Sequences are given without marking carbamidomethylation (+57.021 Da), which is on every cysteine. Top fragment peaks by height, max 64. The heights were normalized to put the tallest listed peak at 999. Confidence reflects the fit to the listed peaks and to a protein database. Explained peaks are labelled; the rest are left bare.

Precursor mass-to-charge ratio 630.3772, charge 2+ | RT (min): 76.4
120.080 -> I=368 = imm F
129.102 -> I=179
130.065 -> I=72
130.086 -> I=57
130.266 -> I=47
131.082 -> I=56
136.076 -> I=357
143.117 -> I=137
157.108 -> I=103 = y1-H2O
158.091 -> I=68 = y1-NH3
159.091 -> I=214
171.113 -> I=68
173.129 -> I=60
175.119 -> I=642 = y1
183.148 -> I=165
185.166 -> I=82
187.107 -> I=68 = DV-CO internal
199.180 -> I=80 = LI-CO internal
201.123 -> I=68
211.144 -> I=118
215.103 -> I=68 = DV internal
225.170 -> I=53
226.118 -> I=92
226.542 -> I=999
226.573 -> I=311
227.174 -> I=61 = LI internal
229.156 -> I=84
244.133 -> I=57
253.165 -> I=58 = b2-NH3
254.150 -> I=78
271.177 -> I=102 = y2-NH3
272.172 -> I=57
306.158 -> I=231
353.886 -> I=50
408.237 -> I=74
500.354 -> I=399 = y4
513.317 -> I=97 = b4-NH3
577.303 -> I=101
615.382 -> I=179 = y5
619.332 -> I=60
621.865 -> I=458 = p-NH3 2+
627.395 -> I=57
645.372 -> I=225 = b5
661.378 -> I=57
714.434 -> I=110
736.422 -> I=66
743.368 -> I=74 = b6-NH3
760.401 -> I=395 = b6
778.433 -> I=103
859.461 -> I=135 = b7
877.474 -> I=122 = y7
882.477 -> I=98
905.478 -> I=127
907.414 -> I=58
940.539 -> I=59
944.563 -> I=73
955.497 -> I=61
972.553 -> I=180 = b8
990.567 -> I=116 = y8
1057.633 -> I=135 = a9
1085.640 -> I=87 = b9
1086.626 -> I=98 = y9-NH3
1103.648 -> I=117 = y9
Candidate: RLIFDDVLIR - 99%
Calculated monoisotopic mass: 1258.7398 Da; Share of listed intensity explained: 48%; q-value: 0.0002; Source protein: Phosphate propanoyltransferase (CBS1_05515, A0ABX5QRX8); Location: 154-163; Species: Fervidobacterium changbaicum; Precursor neutral mass: 1258.740 Da; Stretches of unproven order: F4-D5

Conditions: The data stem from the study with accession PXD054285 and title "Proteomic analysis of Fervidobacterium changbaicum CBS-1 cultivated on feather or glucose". Species: Fervidobacterium changbaicum. Conditions of this sample: strain: CBS-1; genome: CP026721. Proteins were subjected to digestion with trypsin. Acquisition was done on Orbitrap Exploris 480.